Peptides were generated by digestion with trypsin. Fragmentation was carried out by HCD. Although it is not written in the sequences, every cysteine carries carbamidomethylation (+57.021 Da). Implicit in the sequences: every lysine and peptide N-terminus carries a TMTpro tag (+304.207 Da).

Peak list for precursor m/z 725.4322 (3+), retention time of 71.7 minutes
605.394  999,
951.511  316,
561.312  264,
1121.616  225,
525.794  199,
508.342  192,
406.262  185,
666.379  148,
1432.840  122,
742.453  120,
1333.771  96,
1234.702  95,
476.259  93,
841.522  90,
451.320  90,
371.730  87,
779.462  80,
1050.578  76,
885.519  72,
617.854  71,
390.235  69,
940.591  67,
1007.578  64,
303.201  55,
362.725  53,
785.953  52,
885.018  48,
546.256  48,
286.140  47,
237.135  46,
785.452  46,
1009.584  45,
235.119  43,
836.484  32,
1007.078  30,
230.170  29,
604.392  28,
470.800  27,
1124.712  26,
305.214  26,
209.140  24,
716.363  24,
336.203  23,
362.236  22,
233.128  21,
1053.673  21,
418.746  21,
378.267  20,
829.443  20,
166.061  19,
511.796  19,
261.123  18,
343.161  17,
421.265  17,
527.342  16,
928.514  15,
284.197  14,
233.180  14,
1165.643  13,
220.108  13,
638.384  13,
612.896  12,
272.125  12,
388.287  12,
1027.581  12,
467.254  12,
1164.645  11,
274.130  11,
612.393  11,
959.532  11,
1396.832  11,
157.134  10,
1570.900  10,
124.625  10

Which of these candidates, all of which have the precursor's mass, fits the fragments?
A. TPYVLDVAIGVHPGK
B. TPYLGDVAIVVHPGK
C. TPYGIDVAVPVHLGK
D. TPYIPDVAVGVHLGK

(B)
Matched b and y ions by option: 15 for A, 26 for B, 13 for C and 7 for D.

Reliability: 99%
Peak assignments:
ion	m/z
y3	605.394
b6	951.511
b8	1121.616
y2	508.342
b1	406.262
b3	666.379
b11	1432.840
y4	742.453
b10	1333.771
b9	1234.702
y5	841.522
y1	451.320
y4++	371.730
b4	779.462
b7	1050.578
y14++ iso1	885.519
y6	940.591
y3++	303.201
b12++ iso1	785.953
y14++	885.018
int PYLGD	546.256
int LGD	286.140
int VH	237.135
b12++	785.452
int HP	235.119
b5	836.484
y6++	470.800
y8	1124.712
intact tag	305.214
int VH-CO	209.140
int VVH	336.203
int PY-CO	233.128
y7	1053.673
a1	378.267
int PY	261.123
int GDVA	343.161
y5++	421.265
y7++	527.342
int VAI	284.197
a3	638.384
y9++ iso1	612.896
int GDV	272.125
y9++	612.393